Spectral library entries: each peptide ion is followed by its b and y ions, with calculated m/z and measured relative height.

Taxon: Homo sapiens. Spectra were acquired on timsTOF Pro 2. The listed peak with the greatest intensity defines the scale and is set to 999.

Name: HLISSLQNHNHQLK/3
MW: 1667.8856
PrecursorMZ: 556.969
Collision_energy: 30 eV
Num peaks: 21
251.1503 591 b2
388.2554 506 y3
388.7117 408 y6++
509.7625 413 y8++
525.3143 328 y4
538.2984 249 b5
566.3045 581 y9++
609.8206 943 y10++
639.3573 206 y5
641.3260 488 b11++
651.3824 230 b6
653.3365 385 y11++
705.3553 300 b12++
709.8786 999 y12++
766.4206 347 y13++
776.4162 450 y6
890.4591 286 y7
893.4839 122 b8
1018.5177 403 y8
1144.5858 244 b10
1305.6658 347 y11

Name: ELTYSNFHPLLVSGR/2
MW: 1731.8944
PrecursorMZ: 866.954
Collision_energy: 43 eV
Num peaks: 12
319.1725 248 y3
531.3250 208 y5
644.4090 56 y6
741.4617 999 y7
855.3883 163 b7
878.5207 59 y8
992.4472 155 b8
1025.5891 160 y9
1139.6320 217 y10
1226.6641 183 y11
1389.7274 31 y12
1414.7366 25 b12

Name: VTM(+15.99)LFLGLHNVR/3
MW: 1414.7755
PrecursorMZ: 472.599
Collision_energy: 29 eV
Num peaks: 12
274.1874 500 y2
348.2010 999 y6++
388.2303 914 y3
478.2773 858 y8++
525.2892 961 y4
534.8193 942 y9++
608.3370 716 y10++
638.3733 999 y5
695.3947 641 y6
808.4788 754 y7
955.5472 462 y8
1068.6312 547 y9

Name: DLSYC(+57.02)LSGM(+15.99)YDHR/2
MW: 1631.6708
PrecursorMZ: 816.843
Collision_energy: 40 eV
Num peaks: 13
312.1779 476 y2
316.1503 599 b3
479.2137 394 b4
590.2681 717 y4
639.2443 511 b5
737.3035 376 y5
752.3284 546 b6
794.3250 488 y6
881.3571 999 y7
994.4411 317 y8
1154.4718 341 y9
1317.5350 576 y10
1321.5076 53 b11

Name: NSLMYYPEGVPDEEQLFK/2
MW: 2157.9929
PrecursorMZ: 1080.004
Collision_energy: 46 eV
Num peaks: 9
407.2653 614 y3
535.3239 884 y4
609.2701 401 b5
772.3334 647 b6
869.3862 246 b7
1005.4888 262 y8
1154.5187 459 b10
1387.6740 999 y12
1550.7373 975 y13

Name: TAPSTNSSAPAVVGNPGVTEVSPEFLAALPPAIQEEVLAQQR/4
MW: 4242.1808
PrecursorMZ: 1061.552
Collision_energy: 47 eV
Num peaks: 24
270.1448 296 b3
357.1768 183 b4
431.2361 286 y3
502.2732 196 y4
615.3573 65 y5
659.2995 310 b7
714.4257 148 y6
739.9017 999 y13++
746.3315 220 b8
817.3687 34 b9
972.5109 245 y8
985.4585 155 b11
1062.0784 158 y19++
1084.5270 227 b12
1100.5695 224 y9
1183.5953 220 b13
1203.6550 124 y22++
1240.6168 255 b14
1284.6907 65 y11
1354.6598 79 b15
1381.7434 158 y12
1445.2715 265 y27++
1478.7961 210 y13
1662.9174 193 y15

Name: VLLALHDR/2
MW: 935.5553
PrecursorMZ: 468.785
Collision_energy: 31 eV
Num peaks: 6
397.2809 656 b4
427.2048 401 y3
540.2889 999 y4
611.3260 401 y5
724.4100 897 y6
837.4941 591 y7

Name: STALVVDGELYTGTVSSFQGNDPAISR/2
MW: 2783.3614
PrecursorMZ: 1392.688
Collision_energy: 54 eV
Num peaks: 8
472.2766 905 b5
543.3250 752 y5
571.3450 505 b6
957.4749 529 y9
985.5201 729 b10
1191.5753 893 y11
1249.6311 999 b12
1377.6757 517 y13

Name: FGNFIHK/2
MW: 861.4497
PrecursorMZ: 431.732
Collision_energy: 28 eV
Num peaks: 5
284.1717 736 y2
544.3242 305 y4
658.3671 484 y5
715.3886 999 y6
716.3515 652 b6